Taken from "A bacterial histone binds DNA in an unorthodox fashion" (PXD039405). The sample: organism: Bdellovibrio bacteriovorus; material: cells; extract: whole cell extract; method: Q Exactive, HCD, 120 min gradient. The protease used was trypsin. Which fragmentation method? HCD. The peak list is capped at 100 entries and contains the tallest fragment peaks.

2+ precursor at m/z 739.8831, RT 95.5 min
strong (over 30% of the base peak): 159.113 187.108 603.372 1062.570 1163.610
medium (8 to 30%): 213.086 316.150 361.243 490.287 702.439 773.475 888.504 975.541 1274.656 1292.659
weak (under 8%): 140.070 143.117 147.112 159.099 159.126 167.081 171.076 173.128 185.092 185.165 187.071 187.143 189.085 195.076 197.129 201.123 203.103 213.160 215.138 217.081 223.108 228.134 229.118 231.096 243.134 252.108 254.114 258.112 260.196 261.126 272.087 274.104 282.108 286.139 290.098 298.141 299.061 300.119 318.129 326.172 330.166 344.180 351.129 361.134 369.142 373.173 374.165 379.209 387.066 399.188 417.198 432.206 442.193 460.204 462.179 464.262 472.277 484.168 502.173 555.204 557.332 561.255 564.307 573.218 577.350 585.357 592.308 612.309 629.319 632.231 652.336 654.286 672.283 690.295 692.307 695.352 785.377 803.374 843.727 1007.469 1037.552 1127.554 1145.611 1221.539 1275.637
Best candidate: SVETSSDAVIETLK (0.99)
Modified residues: none
Elemental formula: C62H107N15O26
Intensity explained: 81%
Protein: Putative DNA protection during starvation or oxydative stress transcription regulator protein (dps, Q6MJZ6)
Organism: Bdellovibrio bacteriovorus
Observed mass: 1477.752 Da
Marked peaks: 147.112 -> y1; 159.113 -> a2; 171.076 -> TS-H2O internal; 185.165 -> VI-CO internal; 187.071 -> DA internal; 187.108 -> b2; 187.143 -> TL-CO internal; 189.085 -> TS internal; 197.129 -> TL-H2O internal; 201.123 -> VE-CO internal; 203.103 -> ET-CO internal; 213.086 -> ET-H2O internal; 213.160 -> VI internal; 215.138 -> TL internal; 229.118 -> VE internal; 231.096 -> ET internal; 243.134 -> IE internal; 260.196 -> y2; 272.087 -> SSD-H2O internal; 274.104 -> SDA internal; 286.139 -> DAV internal; 290.098 -> SSD internal; 298.141 -> b3-H2O; 300.119 -> ETS-H2O internal; 316.150 -> b3; 318.129 -> ETS internal; 326.172 -> IET-H2O internal; 330.166 -> VET internal; 344.180 -> IET internal; 361.134 -> SSDA internal; 361.243 -> y3; 373.173 -> SDAV internal; 399.188 -> b4-H2O; 417.198 -> b4; 472.277 -> y4-H2O; 490.287 -> y4; 585.357 -> y5-H2O; 603.372 -> y5; 702.439 -> y6; 773.475 -> y7; 888.504 -> y8; 975.541 -> y9; 1062.570 -> y10; 1145.611 -> y11-H2O; 1163.610 -> y11; 1274.656 -> y12-H2O; 1275.637 -> y12-NH3; 1292.659 -> y12